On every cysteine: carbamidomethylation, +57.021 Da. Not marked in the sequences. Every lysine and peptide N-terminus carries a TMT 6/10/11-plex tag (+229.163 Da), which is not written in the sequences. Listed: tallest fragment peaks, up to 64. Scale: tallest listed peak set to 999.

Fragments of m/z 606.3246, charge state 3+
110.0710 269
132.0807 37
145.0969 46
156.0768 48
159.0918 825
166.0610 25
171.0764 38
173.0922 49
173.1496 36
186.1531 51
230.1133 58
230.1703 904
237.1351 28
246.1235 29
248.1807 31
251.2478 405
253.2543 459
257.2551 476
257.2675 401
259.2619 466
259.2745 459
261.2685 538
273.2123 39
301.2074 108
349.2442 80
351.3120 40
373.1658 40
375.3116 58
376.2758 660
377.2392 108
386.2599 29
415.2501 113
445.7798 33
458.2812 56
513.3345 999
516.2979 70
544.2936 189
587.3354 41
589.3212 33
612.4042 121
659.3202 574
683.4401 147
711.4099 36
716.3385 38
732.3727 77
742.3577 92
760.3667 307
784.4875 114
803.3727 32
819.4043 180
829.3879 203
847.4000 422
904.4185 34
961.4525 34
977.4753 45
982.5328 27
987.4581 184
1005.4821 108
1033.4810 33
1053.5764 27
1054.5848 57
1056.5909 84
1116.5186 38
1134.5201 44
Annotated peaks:
376.2758 y1 +K
513.3345 y2 +H
612.4042 y3 +V
683.4401 y4 +A
784.4875 y5 +T
301.2074 b1 +A
415.2501 b2 +N
544.2936 b3 +E
659.3202 b4 +D
760.3667 b5 +T
847.4000 b6 +S
1033.4810 b7 +W
1134.5201 b8 +T
742.3577 b5-H2O
829.3879 b6-H2O
1116.5186 b8-H2O
273.2123 a1
516.2979 a3
732.3727 a5
819.4043 a6
1005.4821 a7
145.0969 int. TA-CO
173.0922 int. TA
237.1351 int. VH
110.0710 immonium H
159.0918 immonium W
230.1703 intact tag
Match: ANEDTSWTAVHK
Chance of being right: 99%
Intensity explained: 59%
Backbone bonds with an ion: 11 of 11
Source protein: Copine-8 (MGAL_10B008809, A0A8B6FRD8)
Residues: 174-185
Taxon: Mytilus galloprovincialis

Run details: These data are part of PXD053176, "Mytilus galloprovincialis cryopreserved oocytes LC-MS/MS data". The origin of the sample is Mytilus galloprovincialis. The protease used was trypsin. Analysis was carried out on LTQ Orbitrap Elite.